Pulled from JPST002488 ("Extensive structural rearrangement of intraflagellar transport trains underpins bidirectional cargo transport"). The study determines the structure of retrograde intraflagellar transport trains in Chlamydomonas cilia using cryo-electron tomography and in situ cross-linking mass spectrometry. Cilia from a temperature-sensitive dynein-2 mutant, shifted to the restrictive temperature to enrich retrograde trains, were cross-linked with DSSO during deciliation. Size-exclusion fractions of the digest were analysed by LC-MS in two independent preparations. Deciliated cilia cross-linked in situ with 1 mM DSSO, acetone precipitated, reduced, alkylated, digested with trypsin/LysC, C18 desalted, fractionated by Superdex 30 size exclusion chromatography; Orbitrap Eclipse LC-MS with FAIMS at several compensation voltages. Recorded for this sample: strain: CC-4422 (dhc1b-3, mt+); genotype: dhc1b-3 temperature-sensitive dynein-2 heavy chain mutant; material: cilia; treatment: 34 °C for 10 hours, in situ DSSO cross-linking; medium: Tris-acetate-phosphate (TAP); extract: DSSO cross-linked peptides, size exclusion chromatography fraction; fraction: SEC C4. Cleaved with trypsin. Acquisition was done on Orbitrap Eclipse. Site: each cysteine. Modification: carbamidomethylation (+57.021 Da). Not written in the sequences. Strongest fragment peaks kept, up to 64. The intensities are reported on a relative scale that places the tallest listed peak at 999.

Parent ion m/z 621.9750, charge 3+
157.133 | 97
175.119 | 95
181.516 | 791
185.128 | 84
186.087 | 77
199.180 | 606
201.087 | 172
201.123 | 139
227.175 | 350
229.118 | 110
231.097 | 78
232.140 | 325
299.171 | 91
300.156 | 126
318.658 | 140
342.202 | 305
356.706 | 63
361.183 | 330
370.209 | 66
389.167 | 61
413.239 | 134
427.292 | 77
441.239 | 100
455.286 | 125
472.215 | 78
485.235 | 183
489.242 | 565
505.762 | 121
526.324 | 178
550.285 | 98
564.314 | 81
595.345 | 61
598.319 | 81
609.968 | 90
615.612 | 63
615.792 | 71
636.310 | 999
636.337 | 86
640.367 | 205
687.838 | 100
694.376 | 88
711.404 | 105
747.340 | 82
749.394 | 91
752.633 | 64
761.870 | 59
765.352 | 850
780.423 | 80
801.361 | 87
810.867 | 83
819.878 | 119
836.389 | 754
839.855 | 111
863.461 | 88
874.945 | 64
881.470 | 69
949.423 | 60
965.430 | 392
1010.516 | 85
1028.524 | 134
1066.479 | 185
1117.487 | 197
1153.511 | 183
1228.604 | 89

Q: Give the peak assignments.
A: 175.119 (y1 +R), 232.140 (y2 +G), 361.183 (y3 +E), 489.242 (y4 +Q), 636.310 (y5 +F), 318.658 (y5++), 765.352 (y6 +E), 836.389 (y7 +A), 965.430 (y8 +E), 1066.479 (y9 +T), 1153.511 (y10 +S), 227.175 (b2 +LL), 342.202 (b3 +D), 455.286 (b4 +L), 526.324 (b5 +A), 640.367 (b6 +N), 711.404 (b7 +A), 1028.524 (b10 +STE), 1228.604 (b12 +AE), 472.215 (y4-NH3), 747.340 (y6-H2O), 810.867 (y15-NH3++), 694.376 (b7-NH3), 780.423 (b8-H2O), 881.470 (b9-H2O), 1010.516 (b10-H2O), 199.180 (a2), 427.292 (a4), 157.133 (int LA-CO), 185.128 (int LA), 186.087 (int AN), 201.087 (int EA), 201.123 (int LD-CO), 229.118 (int LD), 231.097 (int TE), 299.171 (int LAN), 300.156 (int DLA), 370.209 (int LANA), 389.167 (int ASTE), 413.239 (int LDLA)

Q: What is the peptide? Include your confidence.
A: LLDLANASTEAEFQEGR
ID confidence: 0.99